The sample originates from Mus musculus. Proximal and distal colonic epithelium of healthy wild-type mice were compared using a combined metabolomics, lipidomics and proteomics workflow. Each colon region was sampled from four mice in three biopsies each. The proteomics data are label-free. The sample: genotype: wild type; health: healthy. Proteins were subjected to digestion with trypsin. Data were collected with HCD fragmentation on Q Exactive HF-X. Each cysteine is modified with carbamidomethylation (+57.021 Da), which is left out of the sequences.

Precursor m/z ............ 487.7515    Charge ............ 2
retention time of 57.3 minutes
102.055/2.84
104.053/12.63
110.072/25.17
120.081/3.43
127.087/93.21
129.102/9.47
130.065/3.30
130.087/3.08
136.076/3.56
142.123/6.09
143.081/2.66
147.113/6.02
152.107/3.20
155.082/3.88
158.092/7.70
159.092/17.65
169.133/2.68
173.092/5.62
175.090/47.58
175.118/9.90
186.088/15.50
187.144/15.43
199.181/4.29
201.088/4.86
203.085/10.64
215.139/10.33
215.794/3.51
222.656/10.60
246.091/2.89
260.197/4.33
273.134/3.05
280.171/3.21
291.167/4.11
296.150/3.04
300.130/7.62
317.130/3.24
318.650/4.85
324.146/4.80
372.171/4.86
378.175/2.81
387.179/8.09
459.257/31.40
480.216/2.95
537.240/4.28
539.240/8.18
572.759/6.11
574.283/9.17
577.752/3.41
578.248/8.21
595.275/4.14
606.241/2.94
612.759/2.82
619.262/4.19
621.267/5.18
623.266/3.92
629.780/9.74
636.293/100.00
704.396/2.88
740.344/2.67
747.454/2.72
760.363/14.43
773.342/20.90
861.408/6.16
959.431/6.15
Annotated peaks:
  129.10 y1-H2O
  130.09 y1-NH3
  147.11 y1
  159.09 imm W
  173.09 y4-NH3²⁺
  187.14 a2
  215.14 b2
  291.17 y3
  372.17 y7-NH3²⁺
  459.26 y5
  574.28 y6
  760.36 y7
  861.41 y8
Peptide candidates:
#1 LTWDPASGK: confident, 99%
Intensity explained: 21%
Cleavages seen: 6 of 8
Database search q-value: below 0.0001
Source protein: Collagen alpha-1(XIV) chain (Col14a1, Q80X19)
Neutral mass: 973.488 Da
Stretches of unproven order: P5-A6, S7-G8
Likely also present: AMNANWHPGCFR (3+, m/z 487.55): y1 175.12, b2 203.09, b3 317.13, y4 539.24, y5 636.29, y7 959.43